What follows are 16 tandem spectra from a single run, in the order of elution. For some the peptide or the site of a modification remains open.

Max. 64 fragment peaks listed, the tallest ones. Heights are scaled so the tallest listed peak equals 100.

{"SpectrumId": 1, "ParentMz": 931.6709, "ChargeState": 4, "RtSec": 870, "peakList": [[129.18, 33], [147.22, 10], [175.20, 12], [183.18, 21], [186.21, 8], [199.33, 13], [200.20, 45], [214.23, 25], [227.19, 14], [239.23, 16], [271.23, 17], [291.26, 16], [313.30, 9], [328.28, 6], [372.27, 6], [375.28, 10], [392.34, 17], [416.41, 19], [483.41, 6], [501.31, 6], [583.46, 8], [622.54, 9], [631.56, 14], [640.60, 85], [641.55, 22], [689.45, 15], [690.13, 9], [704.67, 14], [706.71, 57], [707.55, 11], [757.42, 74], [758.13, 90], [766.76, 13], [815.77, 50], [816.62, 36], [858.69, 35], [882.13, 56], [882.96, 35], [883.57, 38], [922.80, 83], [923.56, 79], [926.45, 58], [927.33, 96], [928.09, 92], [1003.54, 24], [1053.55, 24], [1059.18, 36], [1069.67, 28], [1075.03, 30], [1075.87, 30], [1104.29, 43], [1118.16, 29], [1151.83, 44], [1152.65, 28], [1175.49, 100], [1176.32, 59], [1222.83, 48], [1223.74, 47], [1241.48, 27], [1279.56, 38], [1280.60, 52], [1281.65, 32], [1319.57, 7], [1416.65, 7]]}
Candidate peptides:
1. AQATESQKMENCLGDSRHEAEKPETSENTETSGK with an M+1 precursor (highly likely, 90%)
Residues the ladder does not order: A1-Q2, S6-Q7, K8-E10, N11-D15, S16-E21, P23-E24, T25-N28, T29-E30, S32-G33
Explained peaks:
y(1)-H2O	129.18
y(1)	147.22
b(2)-NH3	183.18
y(2)-H2O	186.21
b(2)	200.20
b(3)	271.23
y(3)	291.26
b(4)	372.27
y(4)-NH3	375.28
y(4)	392.34
b(5)-H2O	483.41
b(5)	501.31
y(6)	622.54
y(12)^2+	640.60
y(13)^2+	704.67
y(19)^3+	706.71
b(22)^3+	815.77
y(27)^3+	1003.54
y(10)	1053.55
y(19)^2+	1059.18
y(29)^3+	1075.03
b(10)	1104.29
y(30)^3+	1118.16
y(31)^3+	1151.83
y(32)^3+	1175.49
b(22)^2+	1222.83
y(12)	1279.56
b(13)-H2O	1416.65

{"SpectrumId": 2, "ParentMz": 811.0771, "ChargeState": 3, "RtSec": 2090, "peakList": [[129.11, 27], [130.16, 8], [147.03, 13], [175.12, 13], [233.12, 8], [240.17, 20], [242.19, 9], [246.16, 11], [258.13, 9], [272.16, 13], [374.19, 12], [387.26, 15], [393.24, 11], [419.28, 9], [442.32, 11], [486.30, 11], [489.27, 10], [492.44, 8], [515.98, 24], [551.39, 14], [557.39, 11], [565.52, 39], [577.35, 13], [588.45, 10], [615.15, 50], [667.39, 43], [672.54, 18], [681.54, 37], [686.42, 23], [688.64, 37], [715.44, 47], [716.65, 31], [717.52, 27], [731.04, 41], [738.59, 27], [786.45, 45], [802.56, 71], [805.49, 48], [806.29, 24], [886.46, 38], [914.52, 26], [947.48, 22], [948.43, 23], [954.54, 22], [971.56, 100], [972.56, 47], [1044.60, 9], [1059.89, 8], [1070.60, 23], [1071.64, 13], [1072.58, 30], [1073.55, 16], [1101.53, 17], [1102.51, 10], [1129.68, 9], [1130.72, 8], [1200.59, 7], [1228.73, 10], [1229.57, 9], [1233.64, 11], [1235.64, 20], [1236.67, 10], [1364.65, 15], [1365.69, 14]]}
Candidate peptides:
1. DFRKNGN(deam)GGPGPYVGQAGTATLPR (about even, 45%)
2. DFRKN(deam)GNGGPGPYVGQAGTATLPR (about even, 45%)
Positional isomers that this scan does not fully resolve.
Explained peaks, assuming the first:
y(1)	175.12
y(2)	272.16
b(3)	419.28
y(4)	486.30
b(11)^2+	551.39
y(5)	557.39
b(13)-H2O^2+	672.54
b(13)^2+	681.54
y(7)	715.44
b(14)^2+	731.04
y(8)	786.45
y(9)	914.52
b(9)	947.48
y(10)-NH3	954.54
y(10)	971.56
y(10) iso1	972.56
b(10)	1044.60
y(11)	1070.60
y(11) iso1	1071.64
b(11)	1101.53
b(11) iso1	1102.51
y(12)	1233.64

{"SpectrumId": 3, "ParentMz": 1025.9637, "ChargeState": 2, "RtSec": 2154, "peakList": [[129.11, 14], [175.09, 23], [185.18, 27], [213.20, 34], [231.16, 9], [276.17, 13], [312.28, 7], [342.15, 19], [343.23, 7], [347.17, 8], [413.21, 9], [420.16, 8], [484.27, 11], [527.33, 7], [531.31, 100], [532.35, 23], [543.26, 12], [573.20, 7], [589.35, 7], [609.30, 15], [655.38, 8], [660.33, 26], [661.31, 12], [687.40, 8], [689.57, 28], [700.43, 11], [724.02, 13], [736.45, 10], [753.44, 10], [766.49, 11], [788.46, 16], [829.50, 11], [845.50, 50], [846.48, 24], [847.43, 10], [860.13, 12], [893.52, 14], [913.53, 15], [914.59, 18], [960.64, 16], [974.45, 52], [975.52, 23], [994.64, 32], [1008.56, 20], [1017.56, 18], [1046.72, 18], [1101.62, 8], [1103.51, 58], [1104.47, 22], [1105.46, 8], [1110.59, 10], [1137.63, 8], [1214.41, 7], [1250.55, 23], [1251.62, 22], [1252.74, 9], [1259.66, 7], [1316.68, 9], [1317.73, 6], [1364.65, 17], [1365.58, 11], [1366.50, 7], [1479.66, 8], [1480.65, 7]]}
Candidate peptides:
1. VLETEN(deam)NFEEGQEPSATR (more likely than not, 80%)
2. VLETENN(deam)FEEGQEPSATR (less likely, 5%)
Positional isomers that this scan does not fully resolve.
Explained peaks, assuming the first:
y(1)	175.09
a(2)	185.18
b(2)	213.20
y(2)	276.17
b(3)	342.15
y(3)	347.17
y(5)	531.31
y(5) iso1	532.35
y(10)-H2O^2+	543.26
y(6)	660.33
y(6) iso1	661.31
b(6)	687.40
y(7)	788.46
y(8)	845.50
y(8) iso1	846.48
y(9)	974.45
y(9) iso1	975.52
y(10)	1103.51
y(10) iso1	1104.47
y(11)	1250.55
y(11) iso1	1251.62
y(12)	1364.65
y(12) iso1	1365.58
y(13)	1479.66
y(13) iso1	1480.65

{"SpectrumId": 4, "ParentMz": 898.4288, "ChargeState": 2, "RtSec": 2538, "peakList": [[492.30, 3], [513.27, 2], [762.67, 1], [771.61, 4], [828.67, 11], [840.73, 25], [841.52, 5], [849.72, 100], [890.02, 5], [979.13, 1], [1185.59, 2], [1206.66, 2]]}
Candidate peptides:
1. ERASS(ph)PPDRIDIFGR (about even, 45%)
2. ERAS(ph)SPPDRIDIFGR (less likely, 10%)
3. another sequence or form (about even, 45%)
Positional isomers that this scan does not fully resolve.
Explained peaks, assuming the first:
y(4)	492.30
b(5)-H3PO4	513.27
p-H3PO4^2+	849.72
y(10)	1185.59
b(11)-H3PO4	1206.66

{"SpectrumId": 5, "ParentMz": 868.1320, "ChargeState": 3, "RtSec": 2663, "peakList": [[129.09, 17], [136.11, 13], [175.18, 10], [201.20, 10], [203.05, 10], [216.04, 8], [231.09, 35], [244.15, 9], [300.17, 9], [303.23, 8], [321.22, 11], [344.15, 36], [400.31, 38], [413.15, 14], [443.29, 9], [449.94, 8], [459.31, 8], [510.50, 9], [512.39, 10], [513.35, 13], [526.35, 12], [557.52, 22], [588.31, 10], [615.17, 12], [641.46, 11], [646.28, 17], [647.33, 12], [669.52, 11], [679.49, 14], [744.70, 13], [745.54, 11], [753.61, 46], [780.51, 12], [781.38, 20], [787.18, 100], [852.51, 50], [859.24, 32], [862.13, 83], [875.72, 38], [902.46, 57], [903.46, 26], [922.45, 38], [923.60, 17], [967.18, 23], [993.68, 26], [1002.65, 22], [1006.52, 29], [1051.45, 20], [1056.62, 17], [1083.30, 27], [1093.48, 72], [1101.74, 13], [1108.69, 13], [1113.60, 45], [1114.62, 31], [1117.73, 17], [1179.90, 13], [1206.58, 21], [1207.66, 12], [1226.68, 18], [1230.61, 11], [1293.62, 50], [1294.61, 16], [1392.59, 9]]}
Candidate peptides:
1. QDPIRELPGPGSQLGGTAGEKLPAGR with an M+1 precursor (highly likely, 90%)
Residues the ladder does not order: Q1-D2, P3-L7, P8-G9, P10-Q13, G16-T17, A18-E20, A24-G25
Explained peaks:
y(1)	175.18
a(2)	216.04
b(2)	244.15
y(3)	303.23
y(6)^2+	321.22
y(4)	400.31
y(9)^2+	449.94
y(5)	513.35
y(12)^2+	557.52
y(6)	641.46
b(13)-H2O^2+	679.49
y(24)^3+	787.18
b(7) or b(17)^2+	852.51
p-H2O^3+	862.13
y(19)^2+	875.72
b(9)	1006.52
y(11)	1056.62
b(22)^2+	1101.74
y(12)	1113.60
y(12) iso1	1114.62
y(24)^2+	1179.90
y(13)	1226.68
b(12)-NH3	1230.61

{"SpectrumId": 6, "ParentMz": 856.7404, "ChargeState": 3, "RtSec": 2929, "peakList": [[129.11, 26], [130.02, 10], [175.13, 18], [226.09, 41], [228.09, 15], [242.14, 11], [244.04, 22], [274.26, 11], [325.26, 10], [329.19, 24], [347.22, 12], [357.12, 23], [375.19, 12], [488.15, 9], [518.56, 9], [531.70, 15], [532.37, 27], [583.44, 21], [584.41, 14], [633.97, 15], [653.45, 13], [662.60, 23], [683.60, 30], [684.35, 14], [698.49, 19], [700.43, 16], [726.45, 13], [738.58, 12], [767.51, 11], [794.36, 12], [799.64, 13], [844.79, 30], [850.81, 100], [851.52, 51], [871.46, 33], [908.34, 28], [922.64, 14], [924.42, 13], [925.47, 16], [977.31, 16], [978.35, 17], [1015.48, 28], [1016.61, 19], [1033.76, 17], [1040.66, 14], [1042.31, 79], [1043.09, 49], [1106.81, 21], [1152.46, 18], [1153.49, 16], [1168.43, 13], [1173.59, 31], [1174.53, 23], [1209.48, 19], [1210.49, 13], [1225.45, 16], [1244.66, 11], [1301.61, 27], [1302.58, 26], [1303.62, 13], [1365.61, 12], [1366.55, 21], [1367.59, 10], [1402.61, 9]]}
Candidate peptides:
1. (carb)-SNLKPDVEHCTGAGTGSPLEEEVR (more likely than not, 70%)
2. another sequence or form (less likely, 30%)
Explained peaks:
y(1)	175.13
b(2)-NH3	228.09
y(2)	274.26
y(4) or b(9)^2+	532.37
b(13)^2+ or b(6)	698.49
p-H2O^3+	850.81
y(7)	871.46
y(9)	1015.48
y(9) iso1	1016.61
y(20)^2+	1042.31
y(11)	1173.59
y(11) iso1	1174.53
y(12)	1244.66
y(13)	1301.61
y(13) iso1	1302.58
y(14)	1402.61

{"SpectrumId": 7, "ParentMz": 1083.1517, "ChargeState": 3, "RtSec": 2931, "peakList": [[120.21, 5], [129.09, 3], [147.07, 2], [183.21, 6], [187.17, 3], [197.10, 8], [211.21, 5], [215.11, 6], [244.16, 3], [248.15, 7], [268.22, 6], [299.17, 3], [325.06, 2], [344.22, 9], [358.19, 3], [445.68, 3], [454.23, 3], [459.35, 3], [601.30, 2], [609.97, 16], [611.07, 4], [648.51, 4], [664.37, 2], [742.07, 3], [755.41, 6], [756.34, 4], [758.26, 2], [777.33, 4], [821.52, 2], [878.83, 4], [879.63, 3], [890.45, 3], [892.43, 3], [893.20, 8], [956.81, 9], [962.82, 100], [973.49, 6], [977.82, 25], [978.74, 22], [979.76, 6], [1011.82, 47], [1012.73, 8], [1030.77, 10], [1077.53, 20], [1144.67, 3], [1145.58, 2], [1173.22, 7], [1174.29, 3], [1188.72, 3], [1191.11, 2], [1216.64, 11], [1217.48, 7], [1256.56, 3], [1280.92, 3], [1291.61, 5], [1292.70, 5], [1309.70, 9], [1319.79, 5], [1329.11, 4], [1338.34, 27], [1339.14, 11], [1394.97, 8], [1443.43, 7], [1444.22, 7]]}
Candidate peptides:
1. ITFPLGGESGTSQSEDSASSSSEDIEERDTK with an M+1 precursor (almost certain, 98%)
Residues the ladder does not order: I1-T2, G7-E8, T11-D24, I25-E26, E27-D29
Explained peaks:
Imm-F	120.21
y(1)-H2O	129.09
y(1)	147.07
a(2)	187.17
b(2)-H2O	197.10
b(2)	215.11
y(2)	248.15
b(3)-H2O	344.22
y(7)^2+	445.68
b(4)	459.35
y(5)	648.51
y(7)	890.45
y(28)-H2O^3+ or y(28)-NH3^3+	956.81
y(28)^3+	962.82
y(18)-H2O^2+ or y(18)-NH3^2+	977.82
y(29)^3+	1011.82
y(21)^2+	1144.67
y(22)^2+	1173.22
y(23)^2+	1216.64
y(25)^2+	1309.70
y(26)^2+	1338.34

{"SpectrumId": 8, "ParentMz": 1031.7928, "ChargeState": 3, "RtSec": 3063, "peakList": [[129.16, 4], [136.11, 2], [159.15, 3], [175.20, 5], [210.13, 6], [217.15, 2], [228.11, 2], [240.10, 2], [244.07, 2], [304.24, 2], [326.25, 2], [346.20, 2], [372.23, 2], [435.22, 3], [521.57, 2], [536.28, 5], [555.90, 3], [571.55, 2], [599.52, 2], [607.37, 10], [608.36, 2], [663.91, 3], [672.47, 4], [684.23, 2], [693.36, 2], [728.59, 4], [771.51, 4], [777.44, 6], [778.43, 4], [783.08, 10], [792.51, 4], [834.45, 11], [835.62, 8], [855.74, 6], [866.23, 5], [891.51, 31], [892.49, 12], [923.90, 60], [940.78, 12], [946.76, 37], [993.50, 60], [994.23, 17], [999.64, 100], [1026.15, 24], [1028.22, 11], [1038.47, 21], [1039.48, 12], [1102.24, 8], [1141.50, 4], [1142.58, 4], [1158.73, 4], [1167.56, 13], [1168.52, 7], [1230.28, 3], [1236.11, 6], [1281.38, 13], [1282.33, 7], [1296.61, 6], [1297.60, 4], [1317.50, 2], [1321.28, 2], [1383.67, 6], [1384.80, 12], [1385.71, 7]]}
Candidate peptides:
1. ASS(ph)PSLRKGWSESEQSEEFGGGIATMER (highly likely, 90%)
Residues the ladder does not order: A1-S3, P4-L6, R7-Q15, G22-I23
Explained peaks:
y(1)	175.20
b(3)-H3PO4	228.11
y(2)	304.24
y(3)	435.22
y(4)	536.28
y(5)	607.37
y(5) iso1	608.36
y(7)	777.44
b(14)-H2O^2+	783.08
y(8)	834.45
y(8) iso1	835.62
y(9)	891.51
y(9) iso1	892.49
y(25)^3+	923.90
y(26)-H3PO4^3+	946.76
p-H2O^3+	1026.15
b(18)^2+	1028.22
y(10)	1038.47
y(10) iso1	1039.48
b(19)^2+	1102.24
y(11)	1167.56
y(11) iso1	1168.52
y(22)^2+	1236.11
b(25)-H3PO4^2+	1281.38
y(12)	1296.61
y(12) iso1	1297.60
y(13)	1383.67
y(25)^2+	1384.80

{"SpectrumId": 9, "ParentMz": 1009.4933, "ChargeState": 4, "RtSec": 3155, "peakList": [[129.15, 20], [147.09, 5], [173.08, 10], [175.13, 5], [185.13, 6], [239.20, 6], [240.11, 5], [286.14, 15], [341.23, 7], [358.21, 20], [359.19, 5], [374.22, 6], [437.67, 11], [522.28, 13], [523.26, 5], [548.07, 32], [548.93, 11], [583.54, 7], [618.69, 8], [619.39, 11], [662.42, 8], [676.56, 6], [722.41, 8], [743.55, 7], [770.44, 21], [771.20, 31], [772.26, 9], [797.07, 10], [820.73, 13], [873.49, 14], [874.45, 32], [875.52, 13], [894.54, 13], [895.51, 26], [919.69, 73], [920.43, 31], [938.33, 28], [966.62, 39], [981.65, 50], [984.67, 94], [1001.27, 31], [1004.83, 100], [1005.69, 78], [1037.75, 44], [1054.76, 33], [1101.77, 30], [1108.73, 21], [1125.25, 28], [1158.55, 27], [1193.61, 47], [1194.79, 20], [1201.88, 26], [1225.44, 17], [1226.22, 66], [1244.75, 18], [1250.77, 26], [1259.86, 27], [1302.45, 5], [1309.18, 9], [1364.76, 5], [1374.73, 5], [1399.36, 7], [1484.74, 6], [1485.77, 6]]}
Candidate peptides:
1. TALFEN(deam)DKNAAIENDSVKPTRPSSNAIEFPDANCAGVK (less likely, 35%)
2. TALFENDKN(deam)AAIENDSVKPTRPSSNAIEFPDANCAGVK (less likely, 25%)
3. TALFENDKNAAIENDSVKPTRPSSNAIEFPDANCAGVK with an M+1 precursor (less likely, 15%)
4. TALFENDKNAAIEN(deam)DSVKPTRPSSNAIEFPDANCAGVK (less likely, 15%)
Explained peaks, assuming the first:
y(1)-H2O	129.15
y(1)	147.09
b(2)	173.08
y(5)^2+	239.20
b(3)	286.14
y(4)	374.22
y(9)^2+	437.67
y(7)	662.42
y(23)^3+	797.07
y(25)^3+	873.49
y(9)	874.45
y(9) iso1	875.52
b(8)	920.43
y(18)^2+	938.33
b(18)^2+	981.65
y(29)^3+	1001.27
y(20)^2+	1037.75
b(29)^3+	1054.76
y(21)^2+	1101.77
b(31)^3+	1125.25
b(21)^2+ or b(11)-H2O	1158.55
y(34)^3+	1201.88
b(23)^2+ or y(35)^3+	1250.77
y(25)^2+	1309.18
y(26)-H2O^2+	1364.76

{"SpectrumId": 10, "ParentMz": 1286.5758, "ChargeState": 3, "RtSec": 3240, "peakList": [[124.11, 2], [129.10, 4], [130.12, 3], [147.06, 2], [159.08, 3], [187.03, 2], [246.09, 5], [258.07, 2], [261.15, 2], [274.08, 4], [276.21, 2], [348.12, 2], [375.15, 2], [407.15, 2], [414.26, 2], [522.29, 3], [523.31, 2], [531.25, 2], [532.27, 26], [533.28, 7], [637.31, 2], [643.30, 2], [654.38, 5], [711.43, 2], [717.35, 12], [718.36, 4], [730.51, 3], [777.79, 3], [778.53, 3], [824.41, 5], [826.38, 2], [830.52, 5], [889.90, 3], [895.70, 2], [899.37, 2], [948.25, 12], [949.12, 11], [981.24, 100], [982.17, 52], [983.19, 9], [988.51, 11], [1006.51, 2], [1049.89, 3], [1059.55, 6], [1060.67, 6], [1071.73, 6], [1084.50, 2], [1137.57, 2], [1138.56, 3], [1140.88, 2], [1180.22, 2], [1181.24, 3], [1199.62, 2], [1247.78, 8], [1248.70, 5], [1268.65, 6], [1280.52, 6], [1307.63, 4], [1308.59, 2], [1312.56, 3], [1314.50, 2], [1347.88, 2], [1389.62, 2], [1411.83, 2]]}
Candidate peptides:
1. SWTGTGDQSDGAAKPGFENQTSDEGSWAGTIGQPSGGSK with an M+2 precursor (more likely than not, 80%)
2. SWTGTGDQSDGAAKPGFEN(deam)QTSDEGSWAGTIGQPSGGSK with an M+1 precursor (less likely, 5%)
3. another sequence or form (less likely, 15%)
Either deamidation, or the instrument picked a heavier isotope.
Explained peaks, assuming the first:
y(1)-H2O	129.10
y(1)	147.06
Imm-W	159.08
a(2)	246.09
b(2)	274.08
b(3)	375.15
b(4)-H2O	414.26
y(6)	532.27
b(5)	533.28
y(8)	717.35
y(8) iso1	718.36
b(15)^2+	730.51
y(9)	830.52
y(11)	988.51
y(12)	1059.55
y(25)^2+	1247.78

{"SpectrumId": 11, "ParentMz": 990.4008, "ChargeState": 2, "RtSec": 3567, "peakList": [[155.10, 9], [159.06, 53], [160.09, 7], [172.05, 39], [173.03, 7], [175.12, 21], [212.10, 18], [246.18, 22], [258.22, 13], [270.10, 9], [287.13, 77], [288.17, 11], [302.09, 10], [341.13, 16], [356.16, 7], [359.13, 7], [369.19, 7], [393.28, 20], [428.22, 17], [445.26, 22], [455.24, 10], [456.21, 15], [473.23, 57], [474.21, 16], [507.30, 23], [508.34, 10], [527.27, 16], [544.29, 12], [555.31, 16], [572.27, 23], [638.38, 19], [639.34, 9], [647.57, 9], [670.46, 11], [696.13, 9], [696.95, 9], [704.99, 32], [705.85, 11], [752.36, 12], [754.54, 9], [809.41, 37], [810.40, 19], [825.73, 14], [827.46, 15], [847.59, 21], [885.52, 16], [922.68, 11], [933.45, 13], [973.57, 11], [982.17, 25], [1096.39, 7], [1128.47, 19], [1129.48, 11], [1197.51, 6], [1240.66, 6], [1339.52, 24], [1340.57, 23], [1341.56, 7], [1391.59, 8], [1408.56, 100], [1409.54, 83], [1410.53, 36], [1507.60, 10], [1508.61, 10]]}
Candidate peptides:
1. NGDWVCPNPS(-h2o)CGNM(ox)NFAR (about even, 45%)
2. NGDWVCP(ox)NPS(-h2o)CGNMNFAR (less likely, 25%)
3. NGDWVCPNP(ox)S(-h2o)CGNMNFAR (less likely, 15%)
4. another sequence or form (less likely, 15%)
Positional isomers that this scan does not fully resolve.
Explained peaks, assuming the first:
b(2)-NH3	155.10
Imm-W	159.06
b(2)	172.05
y(1)	175.12
y(2)	246.18
b(3)-NH3	270.10
b(3)	287.13
y(3)	393.28
a(4)	445.26
b(4)-H2O	455.24
b(4)-NH3	456.21
b(4)	473.23
b(4) iso1	474.21
y(4)	507.30
y(4) iso1	508.34
a(5)	544.29
b(5)-NH3	555.31
b(5)	572.27
y(13)^2+	704.99
y(14)^2+	754.54
y(15)^2+	847.59
y(17)^2+	933.45
y(13)-NH3	1391.59
y(13)	1408.56
y(13) iso1	1409.54
y(14)	1507.60
y(14) iso1	1508.61

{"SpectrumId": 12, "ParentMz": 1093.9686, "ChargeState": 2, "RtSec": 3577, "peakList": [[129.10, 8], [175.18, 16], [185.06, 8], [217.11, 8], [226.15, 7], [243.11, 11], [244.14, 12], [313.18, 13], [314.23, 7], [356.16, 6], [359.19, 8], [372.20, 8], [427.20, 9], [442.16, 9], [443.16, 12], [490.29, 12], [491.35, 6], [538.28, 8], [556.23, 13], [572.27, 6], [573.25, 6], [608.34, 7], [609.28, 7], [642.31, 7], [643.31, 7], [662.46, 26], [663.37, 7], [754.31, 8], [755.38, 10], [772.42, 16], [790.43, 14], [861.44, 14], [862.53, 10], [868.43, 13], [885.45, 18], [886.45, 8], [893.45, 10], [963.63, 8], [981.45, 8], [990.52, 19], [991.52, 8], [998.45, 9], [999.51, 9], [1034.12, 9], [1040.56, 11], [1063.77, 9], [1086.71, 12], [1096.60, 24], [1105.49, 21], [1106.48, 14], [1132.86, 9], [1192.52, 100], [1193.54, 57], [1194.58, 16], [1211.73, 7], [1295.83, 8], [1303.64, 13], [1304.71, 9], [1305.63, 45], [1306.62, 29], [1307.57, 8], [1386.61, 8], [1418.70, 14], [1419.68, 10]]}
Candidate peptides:
1. DDGYSTKDSYSSRDYPSSR with an M+1 precursor (more likely than not, 70%)
2. another sequence or form (less likely, 30%)
Explained peaks:
y(1)	175.18
y(2)-H2O	244.14
b(5)	538.28
y(15)^2+	868.43

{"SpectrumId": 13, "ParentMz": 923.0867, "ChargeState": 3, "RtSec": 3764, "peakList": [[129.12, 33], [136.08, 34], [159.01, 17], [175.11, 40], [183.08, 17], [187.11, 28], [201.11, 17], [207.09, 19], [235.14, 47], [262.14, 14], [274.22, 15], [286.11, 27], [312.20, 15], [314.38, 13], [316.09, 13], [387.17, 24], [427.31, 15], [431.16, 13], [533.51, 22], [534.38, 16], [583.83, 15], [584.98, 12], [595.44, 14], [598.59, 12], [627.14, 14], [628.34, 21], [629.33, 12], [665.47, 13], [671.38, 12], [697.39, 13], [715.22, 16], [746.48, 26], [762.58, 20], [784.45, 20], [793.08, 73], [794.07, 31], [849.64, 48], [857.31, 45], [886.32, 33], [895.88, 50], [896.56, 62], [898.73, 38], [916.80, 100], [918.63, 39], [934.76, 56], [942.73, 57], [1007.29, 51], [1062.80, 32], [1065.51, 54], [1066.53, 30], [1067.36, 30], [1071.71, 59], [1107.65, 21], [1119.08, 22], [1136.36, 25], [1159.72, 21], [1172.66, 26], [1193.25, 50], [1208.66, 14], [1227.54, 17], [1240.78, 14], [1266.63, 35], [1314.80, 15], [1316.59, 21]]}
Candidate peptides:
1. YAFNEEEGELPEWFAQEEKQHR with an M+1 precursor (almost certain, 98%)
Residues the ladder does not order: Y1-A2, G8-E9, P11-W13, F14-E17, E18-Q20
Explained peaks:
Imm-Y	136.08
Imm-W	159.01
y(1)	175.11
a(2)	207.09
b(2)	235.14
y(2)	312.20
y(5)	697.39
y(12)^2+	793.08
y(13)^2+	849.64
p-H2O^3+	916.80
y(15)^2+	942.73
y(16)^2+	1007.29
y(17)^2+	1071.71
y(18)^2+	1136.36
y(9)	1172.66
y(19)^2+	1193.25
y(20)^2+	1266.63

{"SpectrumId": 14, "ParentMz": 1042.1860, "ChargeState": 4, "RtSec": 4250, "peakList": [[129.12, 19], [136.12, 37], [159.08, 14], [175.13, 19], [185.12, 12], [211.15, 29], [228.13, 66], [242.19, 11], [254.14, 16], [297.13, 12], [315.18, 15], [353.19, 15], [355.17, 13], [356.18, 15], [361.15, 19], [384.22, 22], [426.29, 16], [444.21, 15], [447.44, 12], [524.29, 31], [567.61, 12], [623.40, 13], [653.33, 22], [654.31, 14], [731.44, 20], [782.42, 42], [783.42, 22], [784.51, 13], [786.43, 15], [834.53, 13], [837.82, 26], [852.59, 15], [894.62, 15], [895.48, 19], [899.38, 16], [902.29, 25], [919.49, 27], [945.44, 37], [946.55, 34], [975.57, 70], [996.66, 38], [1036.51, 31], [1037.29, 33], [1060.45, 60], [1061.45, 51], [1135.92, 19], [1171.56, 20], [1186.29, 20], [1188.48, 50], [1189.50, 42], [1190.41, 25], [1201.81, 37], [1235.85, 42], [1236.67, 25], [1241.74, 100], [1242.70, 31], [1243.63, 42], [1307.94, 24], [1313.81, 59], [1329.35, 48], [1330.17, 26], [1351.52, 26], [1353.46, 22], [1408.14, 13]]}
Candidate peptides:
1. VQSEPQEESWYDCHRETTASFSDTYQDYEEYWR with an M+1 precursor (highly likely, 90%)
Residues the ladder does not order: V1-Q2, P5-F21, S22-T24
Explained peaks:
Imm-Y	136.12
Imm-W	159.08
y(1)	175.13
b(2)-NH3	211.15
b(2)	228.13
b(3)-H2O	297.13
b(3)	315.18
y(2)	361.15
b(4)-H2O	426.29
b(4)	444.21
y(3)	524.29
y(4)	653.33
y(5)	782.42
y(5) iso1	783.42
b(21)^3+	837.82
y(6)	945.44
y(7)	1060.45
y(7) iso1	1061.45
b(29)^3+ or y(8)-NH3	1171.56
y(8)	1188.48
y(8) iso1	1189.50
y(9)	1351.52

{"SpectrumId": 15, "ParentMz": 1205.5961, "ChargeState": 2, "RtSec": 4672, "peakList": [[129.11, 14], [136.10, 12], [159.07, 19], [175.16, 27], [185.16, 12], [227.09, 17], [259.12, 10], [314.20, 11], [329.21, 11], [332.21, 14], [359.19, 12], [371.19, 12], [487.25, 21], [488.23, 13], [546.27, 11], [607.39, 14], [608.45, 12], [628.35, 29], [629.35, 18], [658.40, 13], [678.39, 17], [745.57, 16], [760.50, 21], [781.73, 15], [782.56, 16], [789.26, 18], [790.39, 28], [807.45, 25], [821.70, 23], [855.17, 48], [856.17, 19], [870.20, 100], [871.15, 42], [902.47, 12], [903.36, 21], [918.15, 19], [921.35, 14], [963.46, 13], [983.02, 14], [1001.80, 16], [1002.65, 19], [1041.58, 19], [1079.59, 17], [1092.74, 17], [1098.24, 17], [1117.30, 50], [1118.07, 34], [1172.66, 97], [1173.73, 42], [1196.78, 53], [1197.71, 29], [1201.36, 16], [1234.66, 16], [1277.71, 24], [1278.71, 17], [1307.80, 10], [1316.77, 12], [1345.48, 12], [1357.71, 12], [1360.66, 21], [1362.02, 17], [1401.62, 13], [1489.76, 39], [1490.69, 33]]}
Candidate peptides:
1. LTSENMMIPDFKQQISELER with an M+1 precursor (highly likely, 85%)
2. another sequence or form (less likely, 15%)
Residues the ladder does not order: L1-T2, S3-M7, P9-D10, F11-K12, Q13-S16, E17-E19
Explained peaks:
y(1)	175.16
y(4)	546.27
b(6)-H2O	658.40
y(12)^2+	745.57
b(7)-H2O	789.26
b(7)-NH3	790.39
b(7)	807.45
b(8)-H2O	902.47
b(8)-NH3	903.36
y(8)	1002.65
y(18)^2+	1098.24
y(10)	1277.71
y(10) iso1	1278.71
y(12)	1489.76
y(12) iso1	1490.69

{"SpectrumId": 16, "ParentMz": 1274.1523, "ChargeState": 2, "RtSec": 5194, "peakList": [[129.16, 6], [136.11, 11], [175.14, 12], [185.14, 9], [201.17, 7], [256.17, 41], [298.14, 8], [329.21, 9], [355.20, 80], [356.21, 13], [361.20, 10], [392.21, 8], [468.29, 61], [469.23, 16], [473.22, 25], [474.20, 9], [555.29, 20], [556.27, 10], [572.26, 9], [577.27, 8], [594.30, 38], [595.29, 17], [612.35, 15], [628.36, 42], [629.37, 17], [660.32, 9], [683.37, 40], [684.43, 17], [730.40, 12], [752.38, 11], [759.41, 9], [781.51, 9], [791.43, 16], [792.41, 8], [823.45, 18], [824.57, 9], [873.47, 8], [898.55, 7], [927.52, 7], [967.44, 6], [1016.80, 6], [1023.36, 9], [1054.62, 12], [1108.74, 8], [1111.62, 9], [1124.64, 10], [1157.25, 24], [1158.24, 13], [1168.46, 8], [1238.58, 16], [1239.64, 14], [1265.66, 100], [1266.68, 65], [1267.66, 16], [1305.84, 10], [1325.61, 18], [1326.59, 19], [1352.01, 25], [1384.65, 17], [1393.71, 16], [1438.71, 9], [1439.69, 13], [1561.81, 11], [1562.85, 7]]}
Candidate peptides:
1. (carb)-AAAVLSGASAGSPAGAPGGPGGLSAVGSGPR (about even, 60%)
2. another sequence or form (about even, 40%)
Explained peaks:
y(1)	175.14
y(3)	329.21
b(4)	356.21
b(5)	469.23
y(5)	473.22
y(5) iso1	474.20
y(6)-NH3	555.29
b(6)	556.27
y(6)	572.26
y(8)	730.40
y(19)^2+	781.51
y(12)	1054.62
y(13)	1111.62
y(14)	1168.46
y(15)	1265.66
y(15) iso1	1266.68
y(17)	1393.71
y(19)	1561.81

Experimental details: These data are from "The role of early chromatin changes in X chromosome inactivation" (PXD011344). Species: Mus musculus. Conditions of this sample: strain: TX1072 female embryonic stem cell line or derived clone; material: embryonic stem cell nuclear extract; extract: anti-FLAG immunoprecipitation, on-bead digest. Protease used: trypsin. Which instrument and fragmentation? Orbitrap Fusion and HCD. Fragment masses are of low resolution, good to about 0.5 m/z.